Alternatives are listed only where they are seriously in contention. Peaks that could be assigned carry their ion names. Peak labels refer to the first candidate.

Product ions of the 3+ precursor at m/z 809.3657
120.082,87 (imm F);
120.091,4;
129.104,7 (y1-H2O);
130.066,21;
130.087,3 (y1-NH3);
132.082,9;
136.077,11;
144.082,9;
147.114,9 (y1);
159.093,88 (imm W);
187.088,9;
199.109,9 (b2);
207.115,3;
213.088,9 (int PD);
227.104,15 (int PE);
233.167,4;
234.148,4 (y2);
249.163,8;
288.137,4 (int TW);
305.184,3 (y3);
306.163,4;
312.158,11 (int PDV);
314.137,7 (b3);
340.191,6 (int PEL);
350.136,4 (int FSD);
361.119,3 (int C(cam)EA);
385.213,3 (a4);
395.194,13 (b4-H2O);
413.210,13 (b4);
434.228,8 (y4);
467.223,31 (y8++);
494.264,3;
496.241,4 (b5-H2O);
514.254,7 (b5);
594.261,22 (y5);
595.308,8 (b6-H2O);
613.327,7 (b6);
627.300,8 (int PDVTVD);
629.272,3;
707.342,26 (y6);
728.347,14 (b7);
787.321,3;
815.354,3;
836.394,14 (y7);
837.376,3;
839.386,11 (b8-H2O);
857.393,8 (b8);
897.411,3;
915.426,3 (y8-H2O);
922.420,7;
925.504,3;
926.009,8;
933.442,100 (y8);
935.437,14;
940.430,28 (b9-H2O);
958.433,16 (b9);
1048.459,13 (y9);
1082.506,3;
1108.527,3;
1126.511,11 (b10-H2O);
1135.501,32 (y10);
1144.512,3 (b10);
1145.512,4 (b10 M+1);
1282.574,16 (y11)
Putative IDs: {"TPDVTVDETWFSDPELC(cam)EASK": "confident"}
Formula: C105H156N24O40S | Theoretical neutral mass: 2425.0631 Da | Explained intensity: 83% | Bond coverage: 19 of 20 | Observed mass: 2425.075 Da

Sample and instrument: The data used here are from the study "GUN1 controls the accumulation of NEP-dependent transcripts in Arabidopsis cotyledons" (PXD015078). The specimen is from Arabidopsis thaliana. For digestion, trypsin was used. The mass spectrometer was Q Exactive.